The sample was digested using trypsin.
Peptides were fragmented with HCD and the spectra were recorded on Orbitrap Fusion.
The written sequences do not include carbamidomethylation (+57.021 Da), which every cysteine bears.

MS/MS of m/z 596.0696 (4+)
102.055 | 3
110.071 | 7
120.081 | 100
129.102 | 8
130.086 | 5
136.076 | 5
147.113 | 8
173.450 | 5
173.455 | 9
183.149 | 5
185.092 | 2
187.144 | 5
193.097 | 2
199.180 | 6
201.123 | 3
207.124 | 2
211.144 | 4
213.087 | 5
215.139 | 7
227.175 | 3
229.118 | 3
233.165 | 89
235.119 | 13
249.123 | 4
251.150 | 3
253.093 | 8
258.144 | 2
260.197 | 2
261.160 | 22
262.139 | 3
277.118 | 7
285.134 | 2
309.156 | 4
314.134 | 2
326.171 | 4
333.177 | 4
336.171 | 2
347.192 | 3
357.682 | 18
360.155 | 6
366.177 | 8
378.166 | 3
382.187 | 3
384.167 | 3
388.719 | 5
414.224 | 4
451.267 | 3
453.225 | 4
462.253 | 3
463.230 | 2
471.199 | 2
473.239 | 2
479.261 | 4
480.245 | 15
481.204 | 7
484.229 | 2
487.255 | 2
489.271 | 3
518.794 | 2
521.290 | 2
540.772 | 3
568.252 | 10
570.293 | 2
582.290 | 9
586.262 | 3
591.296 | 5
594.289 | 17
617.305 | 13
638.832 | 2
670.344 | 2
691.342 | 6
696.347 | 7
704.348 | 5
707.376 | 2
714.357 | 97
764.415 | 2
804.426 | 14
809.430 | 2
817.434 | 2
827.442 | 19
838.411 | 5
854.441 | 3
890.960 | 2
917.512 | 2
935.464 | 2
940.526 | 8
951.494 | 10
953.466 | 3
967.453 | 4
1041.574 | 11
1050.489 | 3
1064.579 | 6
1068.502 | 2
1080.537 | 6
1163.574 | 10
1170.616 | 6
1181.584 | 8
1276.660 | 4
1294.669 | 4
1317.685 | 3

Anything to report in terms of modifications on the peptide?
No, nothing to report.

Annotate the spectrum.
| m/z | ion |
|---|---|
| 120.08 | imm F |
| 714.36 | y6 |
| 233.17 | a2 |
| 261.16 | b2 |
| 827.44 | y7 |
| 357.68 | y6²⁺ |
| 480.25 | y4 |
| 235.12 | PH internal |
| 617.31 | y5 |
| 1041.57 | y9 |
| 568.25 | PHFAD internal |
| 951.49 | b8 |
| 366.18 | DIH internal |
| 129.10 | y1-H2O |
| 253.09 | HD internal |
| 147.11 | y1 |
| 940.53 | y8 |
| 110.07 | imm H |
| 277.12 | FE internal |
| 696.35 | y6-H2O |
| 215.14 | TL internal |
| 481.20 | DIHD internal |
| 199.18 | II-CO internal |
| 1170.62 | y10 |
| 1064.58 | b9 |
| 360.16 | FET-H2O internal |
| 187.14 | TL-CO internal |
| 213.09 | DP internal |
| 130.09 | y1-NH3 |
| 183.15 | PL-CO internal |
| 479.26 | IDIH internal |
| 211.14 | PL internal |
| 249.12 | FE-CO internal |
| 414.22 | y7²⁺ |
| 309.16 | y5²⁺ |
| 333.18 | y3 |
| 453.23 | PHFA internal |
| 326.17 | DPL internal |
| 854.44 | b7 |
| 102.06 | imm E |
| 382.19 | PHF internal |
| 1317.69 | y11 |
| 378.17 | FET internal |
| 227.18 | II internal |
| 462.25 | y8-NH3²⁺ |
| 262.14 | y2 |
| 201.12 | ID-CO internal |
| 251.15 | IH internal |
| 229.12 | ID internal |
| 489.27 | b4 |
| 285.13 | HF internal |
| 471.20 | HFAD internal |
| 207.12 | PH-CO internal |
| 809.43 | y7-H2O |
| 487.26 | PLFE internal |
| 473.24 | DPLF internal |
| 185.09 | DP-CO internal |
| 707.38 | b18³⁺ |
| 764.42 | y13²⁺ |
| 463.23 | IHDP internal |
| 521.29 | y9²⁺ |

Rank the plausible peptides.
FIIDIHDPLFETLLPHFADK [99%]

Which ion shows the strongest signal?
m/z: 120.081 | Ion: imm F | Description: the immonium ion of phenylalanine

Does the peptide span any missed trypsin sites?
No.

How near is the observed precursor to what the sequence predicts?
m/z calculated: 596.0690. Resulting error: +1.1 ppm.